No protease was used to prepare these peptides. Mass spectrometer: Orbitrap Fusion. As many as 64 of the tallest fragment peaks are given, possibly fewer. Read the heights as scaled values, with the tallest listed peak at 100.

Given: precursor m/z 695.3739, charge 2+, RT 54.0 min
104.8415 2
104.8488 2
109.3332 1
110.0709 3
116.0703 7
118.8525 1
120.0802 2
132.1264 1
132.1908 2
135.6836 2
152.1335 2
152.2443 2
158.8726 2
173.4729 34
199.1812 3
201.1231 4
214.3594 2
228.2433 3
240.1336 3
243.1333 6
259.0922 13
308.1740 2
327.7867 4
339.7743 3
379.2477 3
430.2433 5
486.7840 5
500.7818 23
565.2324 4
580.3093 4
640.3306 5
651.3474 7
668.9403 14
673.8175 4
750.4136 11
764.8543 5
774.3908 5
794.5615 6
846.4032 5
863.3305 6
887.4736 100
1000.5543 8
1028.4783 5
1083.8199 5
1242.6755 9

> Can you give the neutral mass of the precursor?
Subtract 1.00728 from the m/z and multiply the result by 2: 1388.733 Da.

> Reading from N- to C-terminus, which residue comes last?
Glutamate, i.e. E.

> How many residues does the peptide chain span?
The peptide is 12 residues long.

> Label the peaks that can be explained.
640.33 y_5
201.12 b_2
580.31 b_5
651.35 b_6
750.41 b_7
887.47 b_8
1000.55 b_9
500.78 b_9 2+
1242.68 b_11
259.09 y_2-H2O
243.13 int. LE
308.17 int. HAV
110.07 immonium H

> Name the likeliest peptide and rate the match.
ISLEHAVHIIEE
Certainty: very strong, 99%

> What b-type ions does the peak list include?
b2, b5, b6, b7, b8, b9 and b11.

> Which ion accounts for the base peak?
The signal at m/z 887.4736 is annotated b_8: the first 8 residues (ISLEHAVH), charge 1+.

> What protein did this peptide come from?
Semaphorin-4D (SEMA4D, Q92854), residues 452 to 463.